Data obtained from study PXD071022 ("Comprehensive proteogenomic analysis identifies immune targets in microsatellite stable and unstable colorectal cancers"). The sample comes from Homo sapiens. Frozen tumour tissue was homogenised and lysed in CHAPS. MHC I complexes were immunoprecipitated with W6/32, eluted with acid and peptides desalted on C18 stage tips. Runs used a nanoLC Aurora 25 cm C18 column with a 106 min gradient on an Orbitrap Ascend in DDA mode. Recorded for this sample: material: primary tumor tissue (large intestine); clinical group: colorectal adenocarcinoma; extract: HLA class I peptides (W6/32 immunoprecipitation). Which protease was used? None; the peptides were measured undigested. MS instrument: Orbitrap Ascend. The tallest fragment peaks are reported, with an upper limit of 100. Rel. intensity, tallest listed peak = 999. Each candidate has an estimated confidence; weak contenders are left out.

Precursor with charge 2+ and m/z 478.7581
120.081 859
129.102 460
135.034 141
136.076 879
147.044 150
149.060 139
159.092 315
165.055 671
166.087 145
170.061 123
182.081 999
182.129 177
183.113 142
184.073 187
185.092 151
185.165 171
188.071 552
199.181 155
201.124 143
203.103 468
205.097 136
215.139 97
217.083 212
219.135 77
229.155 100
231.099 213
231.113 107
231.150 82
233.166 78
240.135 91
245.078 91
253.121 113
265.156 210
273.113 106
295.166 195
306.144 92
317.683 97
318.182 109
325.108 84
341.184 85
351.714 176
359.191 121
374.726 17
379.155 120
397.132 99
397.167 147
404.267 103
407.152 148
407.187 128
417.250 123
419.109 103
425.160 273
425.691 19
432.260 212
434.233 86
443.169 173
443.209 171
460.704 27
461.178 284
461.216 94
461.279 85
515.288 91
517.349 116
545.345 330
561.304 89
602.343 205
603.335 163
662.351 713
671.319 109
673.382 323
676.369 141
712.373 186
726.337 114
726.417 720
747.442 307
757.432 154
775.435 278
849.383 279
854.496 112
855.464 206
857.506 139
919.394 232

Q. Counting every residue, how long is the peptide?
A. Length: 8 residues.

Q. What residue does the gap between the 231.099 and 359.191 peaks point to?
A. The observed gap, 128.092, agrees with the residue mass of lysine (K), 128.095.

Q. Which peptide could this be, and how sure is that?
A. TEKVGFLY
Confidence: 99%

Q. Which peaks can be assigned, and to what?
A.
120.081	immonium F
136.076	immonium Y
182.081	y1
203.103	a2
231.099	b2
295.166	y2
318.182	GFL internal
341.184	b3-H2O
359.191	b3
417.250	VGFL internal
432.260	KVGF internal
515.288	b5
662.351	b6
726.417	y6
747.442	a7
757.432	b7-H2O
775.435	b7
855.464	y7

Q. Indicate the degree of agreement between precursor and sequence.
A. That is an error of +0.2 ppm, since the calculated m/z is 478.7580.

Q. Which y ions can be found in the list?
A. y1, y2, y6 and y7.

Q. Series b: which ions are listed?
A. b2, b3, b5, b6 and b7.

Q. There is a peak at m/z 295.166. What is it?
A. The signal at m/z 295.166 corresponds to y2, namely the last 2 residues (LY), charge 1+.